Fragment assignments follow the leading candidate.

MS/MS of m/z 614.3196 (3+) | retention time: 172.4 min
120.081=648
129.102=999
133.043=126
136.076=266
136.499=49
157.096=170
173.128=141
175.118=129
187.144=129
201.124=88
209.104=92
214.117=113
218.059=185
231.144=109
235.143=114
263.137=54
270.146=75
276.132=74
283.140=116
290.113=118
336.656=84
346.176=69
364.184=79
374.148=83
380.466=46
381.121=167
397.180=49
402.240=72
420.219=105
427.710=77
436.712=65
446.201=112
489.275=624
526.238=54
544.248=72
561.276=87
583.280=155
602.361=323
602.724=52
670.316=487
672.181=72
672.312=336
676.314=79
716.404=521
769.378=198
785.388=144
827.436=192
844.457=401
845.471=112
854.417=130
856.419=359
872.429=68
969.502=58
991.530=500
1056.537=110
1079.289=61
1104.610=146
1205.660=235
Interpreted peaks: 175.118 y1, 489.275 y4, 602.361 y5, 716.404 y6, 844.457 y7, 991.530 y8, 1104.610 y9, 1205.660 y10, 157.096 b1, 214.117 b2, 374.148 b3, 827.436 y7-NH3, 129.102 a1, 173.128 internal-VT-CO, 201.124 internal-VT, 218.059 internal-GC(cam), 235.143 internal-YV-CO, 263.137 internal-YV, 276.132 internal-FQ, 346.176 internal-YVT-H2O, 364.184 internal-YVT, 381.121 internal-GC(cam)Y, 120.081 imm F, 133.043 imm C(cam), 136.076 imm Y
Candidate: (carb)-IGC(cam)YVTIFQNISNLR
Match confidence: 80%
Alternatives: something else (20%)
Observed mass: 1839.937 Da

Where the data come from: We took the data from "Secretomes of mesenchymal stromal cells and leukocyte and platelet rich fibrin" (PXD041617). The analysed material came from Homo sapiens. Conditions of this sample: material: L-PRF conditioned medium; extract: conditioned medium, 3 kDa ultrafiltration. For digestion, trypsin was used. The instrument was LTQ Orbitrap Elite, and the fragmentation method was HCD.